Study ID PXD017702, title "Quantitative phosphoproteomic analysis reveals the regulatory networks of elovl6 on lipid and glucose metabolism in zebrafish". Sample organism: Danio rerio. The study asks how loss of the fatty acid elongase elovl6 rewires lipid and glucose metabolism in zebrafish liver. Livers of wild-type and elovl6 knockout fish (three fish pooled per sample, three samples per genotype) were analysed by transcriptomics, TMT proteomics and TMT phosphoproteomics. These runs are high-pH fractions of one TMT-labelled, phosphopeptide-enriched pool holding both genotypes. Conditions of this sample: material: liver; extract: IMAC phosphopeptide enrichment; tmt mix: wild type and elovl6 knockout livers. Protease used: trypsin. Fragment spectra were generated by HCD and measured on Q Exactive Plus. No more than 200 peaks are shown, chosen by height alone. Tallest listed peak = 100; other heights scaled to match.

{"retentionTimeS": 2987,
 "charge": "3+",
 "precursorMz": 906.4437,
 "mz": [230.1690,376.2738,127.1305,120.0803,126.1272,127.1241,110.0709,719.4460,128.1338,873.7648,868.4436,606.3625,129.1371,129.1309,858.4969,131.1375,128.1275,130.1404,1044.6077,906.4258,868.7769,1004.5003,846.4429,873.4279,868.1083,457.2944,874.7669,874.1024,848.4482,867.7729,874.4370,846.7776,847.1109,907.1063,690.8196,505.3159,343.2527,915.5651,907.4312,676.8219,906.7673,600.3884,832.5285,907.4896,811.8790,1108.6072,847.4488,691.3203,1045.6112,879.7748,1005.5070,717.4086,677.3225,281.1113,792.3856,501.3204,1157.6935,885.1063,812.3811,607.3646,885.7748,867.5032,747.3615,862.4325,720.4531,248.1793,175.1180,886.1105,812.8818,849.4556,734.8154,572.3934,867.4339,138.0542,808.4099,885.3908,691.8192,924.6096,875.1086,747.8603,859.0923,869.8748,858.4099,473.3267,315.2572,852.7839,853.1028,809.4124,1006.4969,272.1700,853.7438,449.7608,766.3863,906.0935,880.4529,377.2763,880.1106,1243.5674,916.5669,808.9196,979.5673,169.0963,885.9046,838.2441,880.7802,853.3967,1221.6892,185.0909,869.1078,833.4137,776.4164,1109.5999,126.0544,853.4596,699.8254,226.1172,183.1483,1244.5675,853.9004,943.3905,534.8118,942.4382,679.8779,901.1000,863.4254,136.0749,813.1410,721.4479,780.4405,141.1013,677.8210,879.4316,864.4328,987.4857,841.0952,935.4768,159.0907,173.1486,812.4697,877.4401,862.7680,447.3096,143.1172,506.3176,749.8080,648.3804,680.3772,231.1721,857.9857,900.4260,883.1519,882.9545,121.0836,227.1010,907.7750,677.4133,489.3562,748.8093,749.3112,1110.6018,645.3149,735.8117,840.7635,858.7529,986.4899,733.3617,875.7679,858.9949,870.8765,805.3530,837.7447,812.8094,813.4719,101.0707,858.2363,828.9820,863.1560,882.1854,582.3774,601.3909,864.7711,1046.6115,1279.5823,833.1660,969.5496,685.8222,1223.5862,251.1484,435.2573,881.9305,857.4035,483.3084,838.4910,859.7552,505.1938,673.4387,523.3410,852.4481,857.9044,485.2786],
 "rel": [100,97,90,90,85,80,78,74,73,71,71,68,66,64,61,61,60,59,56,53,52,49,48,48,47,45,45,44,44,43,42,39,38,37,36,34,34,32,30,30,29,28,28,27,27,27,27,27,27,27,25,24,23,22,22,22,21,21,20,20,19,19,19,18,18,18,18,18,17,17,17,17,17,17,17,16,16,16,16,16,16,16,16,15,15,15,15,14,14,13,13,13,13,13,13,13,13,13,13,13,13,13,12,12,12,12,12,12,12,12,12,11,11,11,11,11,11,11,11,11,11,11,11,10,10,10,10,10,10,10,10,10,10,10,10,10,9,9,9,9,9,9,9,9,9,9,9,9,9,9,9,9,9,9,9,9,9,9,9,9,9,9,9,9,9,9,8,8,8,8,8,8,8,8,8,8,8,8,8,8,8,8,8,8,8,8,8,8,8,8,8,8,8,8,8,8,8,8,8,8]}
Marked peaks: y1 +K[TMT6plex] (376.27) | y2 +E (505.32) | y3 +T (606.36) | y4 +L (719.45) | y5 +I (832.53) | y6 +M[Oxidation] (979.57) | y7 +E (1108.61) | y8 +I (1221.69) | y9++ +H (679.88) | b1 +[TMT6plex]-I (343.25) | b2 +N (457.29) | b4 +PY (717.41) | b5 +M (848.45) | b6 +S (935.48) | b10++ (748.81) | b11++ +I (805.35) | b12++ +E (869.87) | b13++ +M[Oxidation] (943.39) | y6-CH4SO (915.57) | y7-CH4SO (1044.61) | y8-CH4SO (1157.69) | b7-H3PO4 (1004.50) | b10-H3PO4++ (699.83) | a1 (315.26) | a6 (907.49) | prec-CH4SO+++ (885.11) | prec-H2O+++ (900.43) | imm(H) (110.07) | imm(Y) (136.07) | whole tag (230.17) | reporter ion (126.13) | reporter ion (127.12) | reporter ion (127.13) | reporter ion (128.13) | reporter ion (128.13) | reporter ion (129.13) | reporter ion (129.14) | reporter ion (130.14) | reporter ion (131.14) | whole tag isotope (231.17) | y1 isotope (377.28) | y2 isotope (506.32) | y3 isotope (607.36) | y9++ isotope (680.38) | y4 isotope (720.45) | b10++ isotope (749.31) | b10++ 2nd isotope (749.81) | b5 isotope (849.46) | y6-CH4SO isotope (916.57) | b7-H3PO4 isotope (1005.51) | y7-CH4SO isotope (1045.61) | y7-CH4SO 2nd isotope (1046.61)
Top hit: [TMT6plex]-INPYMSS[Phospho]PC[Carbamidomethyl]HIEM[Oxidation]ILTEK[TMT6plex]
Confidence in the match: almost certain, 98%
Chemical formula: C110[13C]8H192N25[15N]2O37PS3
Theoretical neutral mass: 2716.3081 Da
Intensity explained: 42%
Cleavages seen: 14 of 17
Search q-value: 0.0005
Protein match: Large ribosomal subunit protein uL22 (rpl17, Q7T1K0)
Location: 136-153
Neutral mass: 2716.309 Da
Stretches of unproven order: P3-Y4, S7-C9